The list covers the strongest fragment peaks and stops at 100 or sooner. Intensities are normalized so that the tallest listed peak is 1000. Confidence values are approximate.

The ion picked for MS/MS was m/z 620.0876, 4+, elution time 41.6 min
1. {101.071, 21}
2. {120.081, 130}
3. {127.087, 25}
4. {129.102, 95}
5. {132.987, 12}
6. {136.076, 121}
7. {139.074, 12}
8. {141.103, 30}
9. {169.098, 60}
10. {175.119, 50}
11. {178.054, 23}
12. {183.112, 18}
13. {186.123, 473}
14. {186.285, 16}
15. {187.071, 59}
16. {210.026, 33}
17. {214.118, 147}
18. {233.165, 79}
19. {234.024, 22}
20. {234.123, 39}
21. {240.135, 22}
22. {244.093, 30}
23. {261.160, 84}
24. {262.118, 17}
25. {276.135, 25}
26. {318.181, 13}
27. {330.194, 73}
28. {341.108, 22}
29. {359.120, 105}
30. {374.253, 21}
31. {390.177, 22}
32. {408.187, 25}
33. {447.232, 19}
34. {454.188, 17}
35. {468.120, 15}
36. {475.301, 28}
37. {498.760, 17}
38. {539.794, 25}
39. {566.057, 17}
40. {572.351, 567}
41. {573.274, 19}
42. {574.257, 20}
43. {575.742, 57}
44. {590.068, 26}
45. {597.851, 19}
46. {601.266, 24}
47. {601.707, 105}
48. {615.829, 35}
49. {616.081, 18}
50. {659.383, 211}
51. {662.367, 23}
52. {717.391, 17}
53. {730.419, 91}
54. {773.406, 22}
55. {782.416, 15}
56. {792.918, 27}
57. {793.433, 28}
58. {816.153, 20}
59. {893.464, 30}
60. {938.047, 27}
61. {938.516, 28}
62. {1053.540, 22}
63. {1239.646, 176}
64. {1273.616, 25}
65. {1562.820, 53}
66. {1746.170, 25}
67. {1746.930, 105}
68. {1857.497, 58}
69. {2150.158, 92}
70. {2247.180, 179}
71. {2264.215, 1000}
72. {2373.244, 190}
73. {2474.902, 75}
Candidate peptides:
- NVNFQKAINEKLGQYASPTAKR 99%
Elemental formula: C109H177N33O33; Calculated monoisotopic mass: 2476.3187 Da; Explained intensity: 66%; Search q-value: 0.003
Peak annotations: {"101.071": "Q immonium", "120.081": "F immonium", "136.076": "Y immonium", "175.119": "y1", "186.123": "a2", "214.118": "b2", "234.123": "internal NF-28", "244.093": "internal NE", "262.118": "internal NF", "276.135": "internal FQ", "330.194": "y6^2", "374.253": "y3", "390.177": "internal NFQ", "475.301": "y4", "539.794": "y10^2", "572.351": "y5", "615.829": "parent-17^4", "616.081": "parent-17^4 iso1", "659.383": "y6", "717.391": "y19^3", "730.419": "y7", "773.406": "y14-17^2", "792.918": "b14^2", "1562.820": "y14", "1746.930": "y16", "2150.158": "y19", "2247.180": "y20-17", "2264.215": "y20"}

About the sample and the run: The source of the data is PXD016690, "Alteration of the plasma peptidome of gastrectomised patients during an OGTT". The sample originates from Homo sapiens. The study asks how gastric surgery changes the plasma gut hormone response to an oral glucose tolerance test. Plasma from gastrectomised and control individuals was profiled by peptidomics to monitor insulin and incretin peptides together. Digestion: none; peptides measured without protease treatment. The data come from Q Exactive.